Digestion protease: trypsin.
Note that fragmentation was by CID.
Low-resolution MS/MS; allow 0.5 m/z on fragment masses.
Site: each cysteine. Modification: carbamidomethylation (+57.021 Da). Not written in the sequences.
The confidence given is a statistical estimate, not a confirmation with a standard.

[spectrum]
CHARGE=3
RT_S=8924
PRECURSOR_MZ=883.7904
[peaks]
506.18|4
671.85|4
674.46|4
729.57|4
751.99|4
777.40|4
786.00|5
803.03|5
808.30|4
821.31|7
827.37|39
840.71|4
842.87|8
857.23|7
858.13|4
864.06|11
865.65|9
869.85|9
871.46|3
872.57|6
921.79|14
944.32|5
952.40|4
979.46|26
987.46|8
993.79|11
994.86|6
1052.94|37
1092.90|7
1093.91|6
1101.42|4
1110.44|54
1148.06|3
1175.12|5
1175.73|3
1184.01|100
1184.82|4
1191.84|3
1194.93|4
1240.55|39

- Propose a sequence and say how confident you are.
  {"AVIFDFDGTIIDTEQHLFNVINK": "99%"}

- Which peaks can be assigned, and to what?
  y11^2+ (671.85), y12^2+ (729.57), y13^2+ (786.00), b7 (808.30), y21^3+ (827.37), y14^2+ (842.87), b8 (865.65), y16^2+ (921.79), y17^2+ (979.46), y18^2+ (1052.94), y19^2+ (1110.44), y20^2+ (1184.01), y21^2+ (1240.55)

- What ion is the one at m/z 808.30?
  The ion b7 gives the peak at m/z 808.30; it corresponds to the first 7 residues (AVIFDFD), charge 1+.

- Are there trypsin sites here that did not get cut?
  It has none.